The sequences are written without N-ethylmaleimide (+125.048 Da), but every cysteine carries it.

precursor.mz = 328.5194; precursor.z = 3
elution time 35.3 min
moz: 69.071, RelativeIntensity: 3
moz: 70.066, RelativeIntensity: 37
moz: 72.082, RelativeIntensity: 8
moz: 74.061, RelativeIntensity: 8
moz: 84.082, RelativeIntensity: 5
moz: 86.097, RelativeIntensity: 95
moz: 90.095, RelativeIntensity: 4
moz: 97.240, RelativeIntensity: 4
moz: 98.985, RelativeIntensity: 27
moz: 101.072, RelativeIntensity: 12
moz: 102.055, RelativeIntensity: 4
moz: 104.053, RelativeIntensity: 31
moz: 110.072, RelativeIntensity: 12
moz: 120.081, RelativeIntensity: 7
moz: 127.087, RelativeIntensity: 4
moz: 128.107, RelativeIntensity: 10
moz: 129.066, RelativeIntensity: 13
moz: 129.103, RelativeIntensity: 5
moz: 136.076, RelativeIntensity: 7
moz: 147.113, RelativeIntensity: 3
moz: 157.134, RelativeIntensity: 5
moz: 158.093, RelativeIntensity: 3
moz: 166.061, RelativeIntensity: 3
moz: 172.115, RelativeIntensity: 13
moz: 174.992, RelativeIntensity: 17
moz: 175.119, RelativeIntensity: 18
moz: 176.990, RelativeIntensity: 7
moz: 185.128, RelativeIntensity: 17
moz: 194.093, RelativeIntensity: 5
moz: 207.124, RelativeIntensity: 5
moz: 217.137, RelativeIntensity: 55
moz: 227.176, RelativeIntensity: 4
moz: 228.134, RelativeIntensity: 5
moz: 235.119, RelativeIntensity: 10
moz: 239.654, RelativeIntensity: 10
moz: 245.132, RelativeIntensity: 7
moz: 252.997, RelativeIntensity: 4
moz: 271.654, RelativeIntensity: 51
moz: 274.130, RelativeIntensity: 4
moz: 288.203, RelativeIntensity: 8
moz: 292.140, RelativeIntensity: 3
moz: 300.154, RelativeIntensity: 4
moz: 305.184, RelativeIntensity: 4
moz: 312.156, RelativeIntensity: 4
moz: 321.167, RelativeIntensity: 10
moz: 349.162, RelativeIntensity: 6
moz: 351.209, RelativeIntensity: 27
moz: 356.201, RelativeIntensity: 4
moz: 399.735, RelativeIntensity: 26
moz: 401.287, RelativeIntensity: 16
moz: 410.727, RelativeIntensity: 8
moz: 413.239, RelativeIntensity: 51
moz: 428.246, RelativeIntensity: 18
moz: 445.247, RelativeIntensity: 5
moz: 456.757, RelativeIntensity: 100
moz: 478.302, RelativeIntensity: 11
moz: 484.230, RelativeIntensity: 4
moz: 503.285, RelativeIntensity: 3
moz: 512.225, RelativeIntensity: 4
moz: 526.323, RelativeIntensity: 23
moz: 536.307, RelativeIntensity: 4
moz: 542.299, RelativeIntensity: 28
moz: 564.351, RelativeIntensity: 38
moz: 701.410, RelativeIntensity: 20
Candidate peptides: {"AGGPHYILR": "99%"}
Mods: none; Calculated mass: 982.5348 Da; Precursor mass error: +1.5 ppm; Bond coverage: 8 of 8; Organism: Drosophila melanogaster; Observed mass: 982.536 Da; Residues the ladder does not order: none
Fragment ions: Imm-P (70.07) | Imm-L/I (86.10) | a2 (101.07) | Imm-H (110.07) | b2 (129.07) | Imm-Y (136.08) | a3 (158.09) | y1 (175.12) | internal-PH-CO (207.12) | internal-IL (227.18) | internal-PH (235.12) | y2 (288.20) | internal-GPH (292.14) | internal-GGPH (349.16) | y5 2+ (351.21) | y6 2+ (399.74) | y3 (401.29) | y7 2+ (428.25) | y8 2+ (456.76) | y4 (564.35) | y5 (701.41)

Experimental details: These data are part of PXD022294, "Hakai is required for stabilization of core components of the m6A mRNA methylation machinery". The biological source of the sample is Drosophila melanogaster. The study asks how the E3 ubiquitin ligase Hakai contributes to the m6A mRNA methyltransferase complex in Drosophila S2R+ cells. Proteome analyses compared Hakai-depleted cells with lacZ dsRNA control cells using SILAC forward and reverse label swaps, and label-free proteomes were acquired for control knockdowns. The sample: strain: S2R+; material: cells; silac mix: Hakai knockdown (heavy) vs lacZ control knockdown (light), forward. Protein digestion was performed with trypsin. The measurements used Q Exactive Plus as the mass spectrometer and HCD for fragmentation.